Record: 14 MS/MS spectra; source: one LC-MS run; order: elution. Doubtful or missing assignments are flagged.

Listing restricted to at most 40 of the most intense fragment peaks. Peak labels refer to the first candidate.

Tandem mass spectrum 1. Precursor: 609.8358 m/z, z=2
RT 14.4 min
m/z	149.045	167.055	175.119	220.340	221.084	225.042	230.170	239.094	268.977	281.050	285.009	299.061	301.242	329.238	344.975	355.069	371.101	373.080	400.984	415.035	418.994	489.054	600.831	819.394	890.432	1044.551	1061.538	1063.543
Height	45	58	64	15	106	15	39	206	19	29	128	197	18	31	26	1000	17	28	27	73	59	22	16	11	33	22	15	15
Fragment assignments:
- y1, 175.119
- y9, 819.394
- y10, 890.432
- b1, 329.238
- b10, 1044.551
- a1, 301.242
- p-H2O++, 600.831
- intact tag, 230.170
Best match: (tmt)-VAGGGSTLGDR (0.75)

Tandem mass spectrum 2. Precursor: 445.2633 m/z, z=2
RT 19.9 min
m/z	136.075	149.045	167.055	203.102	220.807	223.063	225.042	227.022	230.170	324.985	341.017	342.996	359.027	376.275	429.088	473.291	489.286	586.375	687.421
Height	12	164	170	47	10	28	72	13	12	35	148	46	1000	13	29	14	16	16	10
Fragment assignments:
- y2, 203.102
- b3, 473.291
- b4, 586.375
- b5, 687.421
- intact tag, 230.170
Best match: (tmt)-AATITPS (0.65)

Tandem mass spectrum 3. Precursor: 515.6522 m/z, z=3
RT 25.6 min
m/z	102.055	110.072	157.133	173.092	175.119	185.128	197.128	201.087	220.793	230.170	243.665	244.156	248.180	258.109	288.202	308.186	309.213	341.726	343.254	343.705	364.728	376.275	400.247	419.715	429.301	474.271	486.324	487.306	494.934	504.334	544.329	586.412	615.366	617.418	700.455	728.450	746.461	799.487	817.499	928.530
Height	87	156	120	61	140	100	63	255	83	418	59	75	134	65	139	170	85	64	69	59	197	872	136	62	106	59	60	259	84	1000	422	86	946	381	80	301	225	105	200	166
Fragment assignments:
- y1, 376.275
- y2, 504.334
- y3, 617.418
- y3++, 309.213
- y4, 746.461
- y5, 817.499
- b2, 429.301
- b3, 544.329
- b4, 615.366
- b4++, 308.186
- b5, 728.450
- b5++, 364.728
- b6, 799.487
- b6++, 400.247
- b7, 928.530
- y2-H2O, 486.324
- y2-NH3, 487.306
- y2-NH3++, 244.156
- a5, 700.455
- internal-AI-CO, 157.133
- internal-AE-CO, 173.092
- internal-AI, 185.128
- internal-AE, 201.087
- internal-ADA, 258.109
- imm E, 102.055
- intact tag, 230.170
Best match: K(tmt)ADAIAELQK(tmt) (0.70); (tmt)-KADAIAELQK(tmt) (0.30)

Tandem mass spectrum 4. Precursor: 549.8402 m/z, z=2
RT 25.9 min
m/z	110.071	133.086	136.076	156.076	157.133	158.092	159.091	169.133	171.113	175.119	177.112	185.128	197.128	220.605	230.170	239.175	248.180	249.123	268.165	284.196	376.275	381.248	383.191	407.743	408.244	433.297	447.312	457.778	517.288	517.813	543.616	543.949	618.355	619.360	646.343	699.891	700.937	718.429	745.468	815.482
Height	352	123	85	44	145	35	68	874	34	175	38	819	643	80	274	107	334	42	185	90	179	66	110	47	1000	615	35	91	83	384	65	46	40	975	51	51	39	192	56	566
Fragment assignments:
- y1, 376.275
- y2, 433.297
- y4, 619.360
- y5, 718.429
- y6, 815.482
- y6++, 408.244
- y7++, 457.778
- b2, 185.128
- b3, 284.196
- b4, 381.248
- a2, 157.133
- internal-VP-CO, 169.133
- internal-AV, 171.113
- internal-VP, 197.128
- internal-AVP, 268.165
- internal-PVAD, 383.191
- intact tag, 230.170
Best match: IAVPVADGK(tmt) (0.99)
Backbone bonds with an ion: 6 of 8

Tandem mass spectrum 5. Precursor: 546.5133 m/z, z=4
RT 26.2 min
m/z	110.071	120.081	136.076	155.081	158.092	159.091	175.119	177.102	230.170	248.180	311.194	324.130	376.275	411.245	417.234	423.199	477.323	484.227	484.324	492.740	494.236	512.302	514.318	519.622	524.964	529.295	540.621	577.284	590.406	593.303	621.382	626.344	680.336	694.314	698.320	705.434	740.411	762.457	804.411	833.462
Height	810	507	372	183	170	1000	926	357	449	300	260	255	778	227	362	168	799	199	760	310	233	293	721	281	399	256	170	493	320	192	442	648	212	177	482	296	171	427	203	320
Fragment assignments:
- y1, 175.119
- y3, 411.245
- y6, 698.320
- b3, 324.130
- b4, 423.199
- b5, 494.236
- b6, 593.303
- b7, 680.336
- y1-NH3, 158.092
- imm H, 110.071
- imm F, 120.081
- imm Y, 136.076
Best match: EGHVAVSPGLGFGNYGDDHVR (0.90)
Backbone bonds with an ion: 8 of 20

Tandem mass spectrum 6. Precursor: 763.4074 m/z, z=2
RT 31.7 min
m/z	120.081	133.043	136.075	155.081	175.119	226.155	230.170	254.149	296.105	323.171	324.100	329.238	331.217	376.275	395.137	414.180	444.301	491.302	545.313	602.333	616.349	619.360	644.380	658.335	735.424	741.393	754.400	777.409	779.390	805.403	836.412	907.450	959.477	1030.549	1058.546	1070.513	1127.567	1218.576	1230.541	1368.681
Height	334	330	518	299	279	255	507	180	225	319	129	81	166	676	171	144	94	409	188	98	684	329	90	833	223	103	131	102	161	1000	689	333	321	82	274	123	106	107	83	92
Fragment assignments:
- y1, 175.119
- b1, 331.217
- b2, 444.301
- b4, 644.380
- p-H2O++, 754.400
- imm F, 120.081
- intact tag, 230.170
Best match: (tmt)-TLAETASTFAER (0.70)

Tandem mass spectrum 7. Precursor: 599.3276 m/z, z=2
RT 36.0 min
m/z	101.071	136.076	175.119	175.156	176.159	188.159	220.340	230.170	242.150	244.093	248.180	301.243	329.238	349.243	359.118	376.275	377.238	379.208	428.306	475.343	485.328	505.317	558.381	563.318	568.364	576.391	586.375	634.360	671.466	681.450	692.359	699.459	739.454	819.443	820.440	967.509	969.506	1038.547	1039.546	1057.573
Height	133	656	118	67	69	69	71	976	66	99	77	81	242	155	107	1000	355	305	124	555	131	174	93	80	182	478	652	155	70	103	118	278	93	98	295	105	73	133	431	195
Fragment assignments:
- y1, 175.119
- y3, 379.208
- b1, 329.238
- b5, 819.443
- a1, 301.243
- intact tag, 230.170
Best match: (tmt)-VFVEN(deam)GFR (0.30)

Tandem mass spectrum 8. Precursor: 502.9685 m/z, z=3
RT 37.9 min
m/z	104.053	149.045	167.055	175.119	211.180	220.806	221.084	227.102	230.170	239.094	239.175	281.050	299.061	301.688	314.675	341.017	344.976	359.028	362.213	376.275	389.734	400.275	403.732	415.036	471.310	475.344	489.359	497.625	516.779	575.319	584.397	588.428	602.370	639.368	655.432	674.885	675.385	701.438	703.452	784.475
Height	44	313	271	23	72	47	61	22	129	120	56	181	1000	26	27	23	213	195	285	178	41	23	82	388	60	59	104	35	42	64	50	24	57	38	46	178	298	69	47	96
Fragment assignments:
- y1, 376.275
- y2, 475.344
- y4, 701.438
- b2, 400.275
- b3, 471.310
- b4, 584.397
- b5, 655.432
- intact tag, 230.170
Best match: (tmt)-GLALAEPEVK(tmt), carrying a sodium ion in place of a proton (+21.982 Da) at an undetermined site (0.40)

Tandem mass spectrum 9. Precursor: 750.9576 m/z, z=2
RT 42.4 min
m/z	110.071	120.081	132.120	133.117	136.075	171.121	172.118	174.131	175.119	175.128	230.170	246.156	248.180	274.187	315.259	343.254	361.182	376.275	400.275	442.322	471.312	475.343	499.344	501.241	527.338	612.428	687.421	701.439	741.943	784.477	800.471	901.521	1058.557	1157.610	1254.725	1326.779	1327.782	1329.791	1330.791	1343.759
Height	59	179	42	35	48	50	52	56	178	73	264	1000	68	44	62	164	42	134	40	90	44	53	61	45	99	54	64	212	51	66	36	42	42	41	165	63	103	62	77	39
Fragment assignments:
- y1, 175.119
- y2, 246.156
- y3, 361.182
- y11, 1058.557
- b1, 343.254
- b2, 442.322
- b3, 499.344
- b4, 612.428
- b11, 1254.725
- a1, 315.259
- intact tag, 230.170
Best match: (tmt)-LVGIGGVNLSN(deam)AR isolated at M+1 (0.90)
Backbone bonds with an ion: 7 of 12

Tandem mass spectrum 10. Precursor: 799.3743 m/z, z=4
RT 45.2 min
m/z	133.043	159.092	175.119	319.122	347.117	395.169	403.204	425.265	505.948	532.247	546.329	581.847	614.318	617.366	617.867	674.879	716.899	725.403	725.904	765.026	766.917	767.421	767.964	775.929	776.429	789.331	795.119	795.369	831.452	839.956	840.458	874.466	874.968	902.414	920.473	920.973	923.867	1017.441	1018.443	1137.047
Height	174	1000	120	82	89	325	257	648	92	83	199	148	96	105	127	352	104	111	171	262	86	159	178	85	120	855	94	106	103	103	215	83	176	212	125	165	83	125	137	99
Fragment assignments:
- y1, 175.119
- y4, 403.204
- y5, 532.247
- y7, 789.331
- y7++, 395.169
- y8, 902.414
- y15++, 923.867
- b3++, 425.265
- b5++, 546.329
- b6++, 581.847
- b7++, 617.366
- b8++, 674.879
- b9++, 725.403
- b10++, 775.929
- b11++, 839.956
- b10-H2O++, 766.917
- b10-NH3++, 767.421
- p-NH3++++, 795.119
- internal-C(cam)W-CO, 319.122
- internal-C(cam)W, 347.117
- imm C(cam), 133.043
- imm W, 159.092
- b7++ 13C, 617.867
- b9++ 13C, 725.904
- b10++ 13C, 776.429
- p-NH3++++ 13C, 795.369
Best match: (tmt)-K(tmt)FDIEAADTTQC(cam)WMDIPC(cam)EGGNR with a sodium ion in place of a proton (+21.982 Da) (unlocalised) (0.90)

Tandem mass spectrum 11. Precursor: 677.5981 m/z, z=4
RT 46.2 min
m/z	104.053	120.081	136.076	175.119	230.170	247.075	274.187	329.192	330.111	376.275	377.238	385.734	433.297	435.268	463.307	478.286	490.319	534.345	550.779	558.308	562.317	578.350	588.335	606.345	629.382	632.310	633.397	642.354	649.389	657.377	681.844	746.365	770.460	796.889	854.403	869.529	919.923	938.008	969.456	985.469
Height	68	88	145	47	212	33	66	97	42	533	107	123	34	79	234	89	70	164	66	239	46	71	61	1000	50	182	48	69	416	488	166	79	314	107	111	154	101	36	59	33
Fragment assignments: none
Best match: unassigned

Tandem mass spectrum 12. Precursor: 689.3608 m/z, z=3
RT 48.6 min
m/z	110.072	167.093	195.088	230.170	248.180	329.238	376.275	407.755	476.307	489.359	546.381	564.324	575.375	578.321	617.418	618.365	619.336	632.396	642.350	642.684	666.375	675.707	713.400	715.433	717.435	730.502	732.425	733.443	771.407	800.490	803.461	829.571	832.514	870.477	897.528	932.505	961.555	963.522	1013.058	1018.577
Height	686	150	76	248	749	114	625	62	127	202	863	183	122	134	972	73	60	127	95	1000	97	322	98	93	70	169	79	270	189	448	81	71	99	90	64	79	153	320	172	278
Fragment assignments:
- y5, 619.336
- y6, 732.425
- y7, 803.461
- y8, 932.505
- b4, 618.365
- b5, 717.435
- intact tag, 230.170
Best match: (tmt)-SVTTVNDGMEALETLTR (0.90)
Backbone bonds with an ion: 6 of 16

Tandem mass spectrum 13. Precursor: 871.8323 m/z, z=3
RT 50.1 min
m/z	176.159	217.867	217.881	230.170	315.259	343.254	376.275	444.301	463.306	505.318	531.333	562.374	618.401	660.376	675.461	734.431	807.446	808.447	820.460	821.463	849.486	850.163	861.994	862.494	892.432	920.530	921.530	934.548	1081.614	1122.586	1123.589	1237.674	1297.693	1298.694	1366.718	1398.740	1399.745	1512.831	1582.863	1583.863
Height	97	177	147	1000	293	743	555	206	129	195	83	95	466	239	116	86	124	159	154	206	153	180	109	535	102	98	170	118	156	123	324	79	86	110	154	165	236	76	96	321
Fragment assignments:
- y1, 376.275
- y2, 463.306
- y3, 562.374
- y4, 675.461
- b1, 343.254
- a1, 315.259
- p-CH4SO+++, 850.163
- intact tag, 230.170
Best match: (tmt)-IPSGSM(ox)LETLQIGDHLLVSK(tmt) isolated at M+1 (0.85)
Backbone bonds with an ion: 5 of 19

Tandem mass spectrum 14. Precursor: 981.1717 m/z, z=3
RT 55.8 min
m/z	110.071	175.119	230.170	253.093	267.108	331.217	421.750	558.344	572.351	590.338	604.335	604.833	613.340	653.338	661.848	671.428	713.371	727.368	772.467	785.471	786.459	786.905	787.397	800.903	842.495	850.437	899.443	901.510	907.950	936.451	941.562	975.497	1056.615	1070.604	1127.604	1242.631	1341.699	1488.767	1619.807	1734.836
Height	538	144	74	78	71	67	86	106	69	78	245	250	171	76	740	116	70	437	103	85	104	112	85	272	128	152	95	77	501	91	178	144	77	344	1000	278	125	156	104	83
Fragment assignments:
- y1, 175.119
- y5, 572.351
- y7, 772.467
- y8, 901.510
- y10, 1127.604
- y11, 1242.631
- y12, 1341.699
- y13, 1488.767
- y14, 1619.807
- y15, 1734.836
- y16++, 936.451
- b1, 331.217
- b3, 558.344
- b4, 671.428
- b5, 785.471
- b6, 842.495
- b7, 941.562
- b8, 1070.604
- b9++, 604.335
- b10++, 661.848
- b11++, 727.368
- b12++, 800.903
- b13++, 850.437
- b14++, 907.950
- b10-NH3++, 653.338
- b14-NH3++, 899.443
- p-NH3+++, 975.497
- internal-HN(deam), 253.093
- internal-EH, 267.108
- imm H, 110.071
- intact tag, 230.170
- b9++ 13C, 604.833
Best match: (tmt)-TLNINGVEHN(deam)MFVDPEESLANVLR (0.99)
Backbone bonds with an ion: 17 of 23

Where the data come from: The specimen is from Oceanidesulfovibrio marinus. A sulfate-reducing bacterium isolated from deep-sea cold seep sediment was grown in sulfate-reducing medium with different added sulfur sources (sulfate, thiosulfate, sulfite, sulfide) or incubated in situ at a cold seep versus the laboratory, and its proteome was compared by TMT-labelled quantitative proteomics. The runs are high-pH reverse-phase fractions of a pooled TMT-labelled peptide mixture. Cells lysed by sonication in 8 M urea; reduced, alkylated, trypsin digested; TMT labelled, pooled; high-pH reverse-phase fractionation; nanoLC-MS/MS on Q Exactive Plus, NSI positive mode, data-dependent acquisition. Recorded for this sample: run type: fraction series; strain: CS1; material: cells. Digest: trypsin. Acquired on Q Exactive Plus with HCD.